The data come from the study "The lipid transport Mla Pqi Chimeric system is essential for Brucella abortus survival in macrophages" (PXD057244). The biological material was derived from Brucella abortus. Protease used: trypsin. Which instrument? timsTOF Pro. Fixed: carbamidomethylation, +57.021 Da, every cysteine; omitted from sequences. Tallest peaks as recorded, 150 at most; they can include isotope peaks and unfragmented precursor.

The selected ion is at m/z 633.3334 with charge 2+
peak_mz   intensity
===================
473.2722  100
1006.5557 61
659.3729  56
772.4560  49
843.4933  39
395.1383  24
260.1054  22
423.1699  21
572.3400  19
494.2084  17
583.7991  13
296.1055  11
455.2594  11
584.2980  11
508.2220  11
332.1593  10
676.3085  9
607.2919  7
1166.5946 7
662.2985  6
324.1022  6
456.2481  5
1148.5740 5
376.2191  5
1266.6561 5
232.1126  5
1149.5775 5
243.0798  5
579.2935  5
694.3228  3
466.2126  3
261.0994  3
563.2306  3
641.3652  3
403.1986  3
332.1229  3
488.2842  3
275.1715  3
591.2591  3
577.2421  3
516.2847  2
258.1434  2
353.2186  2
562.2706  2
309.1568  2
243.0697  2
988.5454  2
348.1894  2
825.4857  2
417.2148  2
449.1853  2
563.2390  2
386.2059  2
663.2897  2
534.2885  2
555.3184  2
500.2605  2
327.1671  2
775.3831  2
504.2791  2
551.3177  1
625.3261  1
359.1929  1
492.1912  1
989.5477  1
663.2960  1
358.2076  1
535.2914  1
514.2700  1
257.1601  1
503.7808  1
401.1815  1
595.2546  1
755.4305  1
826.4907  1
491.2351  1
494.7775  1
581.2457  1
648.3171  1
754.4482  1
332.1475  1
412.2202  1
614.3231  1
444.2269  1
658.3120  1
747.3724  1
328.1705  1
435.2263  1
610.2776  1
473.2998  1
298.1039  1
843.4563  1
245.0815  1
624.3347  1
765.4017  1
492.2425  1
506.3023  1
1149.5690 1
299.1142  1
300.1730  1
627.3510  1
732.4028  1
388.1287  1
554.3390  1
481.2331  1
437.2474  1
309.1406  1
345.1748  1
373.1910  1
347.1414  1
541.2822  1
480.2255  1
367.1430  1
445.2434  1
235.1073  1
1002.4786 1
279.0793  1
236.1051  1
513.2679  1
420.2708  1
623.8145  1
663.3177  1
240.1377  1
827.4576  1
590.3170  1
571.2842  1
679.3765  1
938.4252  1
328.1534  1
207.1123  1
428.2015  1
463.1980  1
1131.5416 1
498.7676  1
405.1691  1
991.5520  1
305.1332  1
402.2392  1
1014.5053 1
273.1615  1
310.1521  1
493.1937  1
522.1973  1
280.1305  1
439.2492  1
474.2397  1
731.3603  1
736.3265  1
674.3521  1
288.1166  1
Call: VCYALSVPTQK - firm, 99%
Mods: only the fixed ones
Chemical formula: C56H92N14O17S
Theoretical neutral mass: 1264.6486 Da
Mass error: +2.9 ppm
Explained intensity: 81%
Bonds covered: 9 of 10
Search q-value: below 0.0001
Assignments:
207.1123: internal-YA-28
232.1126: a_2
235.1073: internal-YA
257.1601: y_2-18
258.1434: y_2-17
260.1054: b_2
275.1715: y_2
296.1055: internal-CY-28
309.1568: internal-PTQ-18
324.1022: internal-CY
327.1671: internal-PTQ
348.1894: internal-YAL
358.2076: y_3-18
359.1929: y_3-17
376.2191: y_3
395.1383: internal-CYA
423.1699: b_3
435.2263: internal-YALS
455.2594: y_4-18
456.2481: y_4-17
466.2126: a_4
473.2722: y_4
494.2084: b_4
494.7775: y_9-18^2
503.7808: y_9^2
508.2220: internal-CYAL
555.3184: y_5-17
572.3400: y_5
579.2935: a_5
583.7991: y_10^2
584.2980: y_10^2 13C
607.2919: b_5
641.3652: y_6-18
659.3729: y_6
676.3085: b_6-18
694.3228: b_6
754.4482: y_7-18
755.4305: y_7-17
772.4560: y_7
775.3831: b_7-18
825.4857: y_8-18
826.4907: y_8-18 13C
843.4933: y_8
988.5454: y_9-18
989.5477: y_9-18 13C
1006.5557: y_9
1148.5740: y_10-18
1149.5690: y_10-18 13C
1149.5775: y_10-18 13C
1166.5946: y_10